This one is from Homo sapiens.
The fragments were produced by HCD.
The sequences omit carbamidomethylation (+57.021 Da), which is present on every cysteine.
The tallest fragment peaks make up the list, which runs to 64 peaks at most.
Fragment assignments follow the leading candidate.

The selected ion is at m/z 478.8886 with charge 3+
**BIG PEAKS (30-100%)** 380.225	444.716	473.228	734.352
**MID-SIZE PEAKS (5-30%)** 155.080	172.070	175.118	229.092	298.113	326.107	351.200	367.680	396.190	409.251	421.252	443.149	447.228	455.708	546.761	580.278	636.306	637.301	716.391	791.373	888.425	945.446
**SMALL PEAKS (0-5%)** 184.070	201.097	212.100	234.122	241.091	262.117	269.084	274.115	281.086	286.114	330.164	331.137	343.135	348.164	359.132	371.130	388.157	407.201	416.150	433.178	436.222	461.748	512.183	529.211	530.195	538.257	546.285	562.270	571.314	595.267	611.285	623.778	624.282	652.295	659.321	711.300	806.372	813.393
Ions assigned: 580.278 is y5 | 637.301 is y6 +G | 734.352 is y7 +P | 367.680 is y7^2+ | 791.373 is y8 +G | 396.190 is y8^2+ | 888.425 is y9 +P | 444.716 is y9^2+ | 945.446 is y10 +G | 473.228 is y10^2+ | 546.761 is y11^2+ +F | 172.070 is b3 +GGG | 229.092 is b4 +G | 343.135 is b5 +N | 562.270 is y5-H2O | 595.267 is y12-NH3^2+ | 623.778 is y13-NH3^2+ | 652.295 is y14-NH3^2+ | 326.107 is b5-NH3 | 529.211 is b7-H2O | 530.195 is b7-NH3 | 201.097 is a4 | 155.080 is internal GP | 212.100 is internal GPG | 234.122 is internal NF-CO | 262.117 is internal NF | 286.114 is internal GGGN | 659.321 is internal PGSNFR | 624.282 is y13-NH3^2+ isotope
Interpretation: GGGGNFGPGPGSNFRG - near certain
PTMs: none | Theoretical neutral mass: 1433.6436 Da | Precursor mass error: +0.2 ppm | Matched intensity: 56% | Cleavages seen: 9 of 15 | Protein's organism: Homo sapiens | Observed mass: 1433.644 Da